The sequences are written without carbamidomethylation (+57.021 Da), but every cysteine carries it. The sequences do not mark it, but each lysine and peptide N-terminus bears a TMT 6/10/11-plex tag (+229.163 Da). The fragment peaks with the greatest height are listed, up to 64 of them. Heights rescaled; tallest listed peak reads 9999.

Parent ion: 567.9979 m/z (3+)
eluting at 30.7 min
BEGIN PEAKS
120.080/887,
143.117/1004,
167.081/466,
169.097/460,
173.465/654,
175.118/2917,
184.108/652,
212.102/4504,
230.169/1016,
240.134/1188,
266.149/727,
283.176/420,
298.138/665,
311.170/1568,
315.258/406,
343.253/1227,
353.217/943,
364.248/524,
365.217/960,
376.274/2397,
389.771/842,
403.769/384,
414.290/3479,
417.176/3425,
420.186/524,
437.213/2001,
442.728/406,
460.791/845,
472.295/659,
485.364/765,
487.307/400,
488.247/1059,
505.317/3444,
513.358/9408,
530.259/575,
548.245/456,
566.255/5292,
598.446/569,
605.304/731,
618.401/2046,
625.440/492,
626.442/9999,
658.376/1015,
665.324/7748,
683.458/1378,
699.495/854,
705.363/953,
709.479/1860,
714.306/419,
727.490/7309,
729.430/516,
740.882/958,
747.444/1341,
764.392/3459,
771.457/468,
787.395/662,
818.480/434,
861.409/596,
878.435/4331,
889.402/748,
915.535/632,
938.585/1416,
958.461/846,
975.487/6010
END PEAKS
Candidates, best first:
* LAVLTPNVVEFDR 90%
Theoretical neutral mass: 1700.9664 Da
Precursor mass error: +3.2 ppm
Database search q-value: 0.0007
Source protein: ATP-dependent (S)-NAD(P)H-hydrate dehydratase (CTHT_0073020, G0SHQ7)
Stretches of unproven order: F11-D12
Matched peaks:
626.442	b4
513.358	b3
665.324	y5
727.490	b5
975.487	y8
566.255	y4
212.102	internal-PN
878.435	y7
414.290	b2
764.392	y6
175.118	y1
437.213	y3
709.479	b5-H2O
311.170	internal-PNV
938.585	b7
343.253	b1
488.247	y8 2+
230.169	intact tag
120.080	Imm-F
699.495	a5
958.461	y8-NH3
485.364	a3
184.108	internal-PN-CO
861.409	y7-NH3
530.259	y9-NH3 2+
598.446	a4
420.186	y3-NH3
548.245	y4-H2O
315.258	a1

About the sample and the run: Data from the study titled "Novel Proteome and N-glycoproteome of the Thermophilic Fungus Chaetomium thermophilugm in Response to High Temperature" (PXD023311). Taxon: Thermochaetoides thermophila. Recorded for this sample: strain: CGMCC 3.17990; material: mycelium; medium: CCM medium; time: 3 days growth; temperature: 30, 50 and 55 °C mixed in one TMT set; fraction: 11. Proteolysis: trypsin. Fragmentation: HCD; instrument: Q Exactive Plus.